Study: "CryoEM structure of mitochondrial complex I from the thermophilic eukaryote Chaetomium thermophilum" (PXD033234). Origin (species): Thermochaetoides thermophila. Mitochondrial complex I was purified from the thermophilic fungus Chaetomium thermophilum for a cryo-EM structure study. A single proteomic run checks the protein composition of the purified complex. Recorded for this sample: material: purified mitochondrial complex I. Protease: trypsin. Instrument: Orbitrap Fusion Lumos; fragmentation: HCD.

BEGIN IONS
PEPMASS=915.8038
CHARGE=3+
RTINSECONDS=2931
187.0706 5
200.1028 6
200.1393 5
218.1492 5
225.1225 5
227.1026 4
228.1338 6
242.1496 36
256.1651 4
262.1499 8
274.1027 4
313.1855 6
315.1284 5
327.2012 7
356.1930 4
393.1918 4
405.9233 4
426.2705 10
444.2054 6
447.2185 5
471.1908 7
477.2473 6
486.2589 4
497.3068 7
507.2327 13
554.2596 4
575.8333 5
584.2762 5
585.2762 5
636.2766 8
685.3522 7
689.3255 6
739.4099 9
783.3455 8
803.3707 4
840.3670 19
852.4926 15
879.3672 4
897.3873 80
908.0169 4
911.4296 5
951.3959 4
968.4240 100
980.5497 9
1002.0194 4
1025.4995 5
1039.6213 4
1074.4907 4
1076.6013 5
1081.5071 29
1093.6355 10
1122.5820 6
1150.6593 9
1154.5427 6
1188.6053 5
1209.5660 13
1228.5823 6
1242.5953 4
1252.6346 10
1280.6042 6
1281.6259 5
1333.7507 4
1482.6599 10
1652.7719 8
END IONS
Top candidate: AVALAAQNIQLGLSDAQIAGGFENMSR
Confidence: 99%
Modified residues: none
Chemical formula: C117H193N35O39S
Calculated mass: 2744.3916 Da
Share of listed intensity explained: 77%
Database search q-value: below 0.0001
Protein match: acetyl-CoA C-acetyltransferase (CTHT_0034340, G0S665)
Fragment assignments:
int(DA): 187.07
int(AQ): 200.10
int(NI-CO): 200.14
int(NI): 228.13
b(3): 242.15
int(ALA): 256.17
y(2): 262.15
int(SDA): 274.10
int(AQI): 313.19
int(DAQ): 315.13
int(ALAA): 327.20
int(QNI): 356.19
y(3): 393.19
b(5): 426.27
b(6): 497.31
y(4): 507.23
y(5): 636.28
b(8): 739.41
y(6): 783.35
y(7): 840.37
b(9): 852.49
y(8): 897.39
y(9)-NH3: 951.40
y(9): 968.42
b(10): 980.55
b(11)-NH3: 1076.60
y(10): 1081.51
b(11): 1093.64
b(12): 1150.66
y(11): 1209.57
y(24)²⁺: 1252.63
y(12): 1280.60
b(14)-NH3: 1333.75
y(14): 1482.66
y(16): 1652.77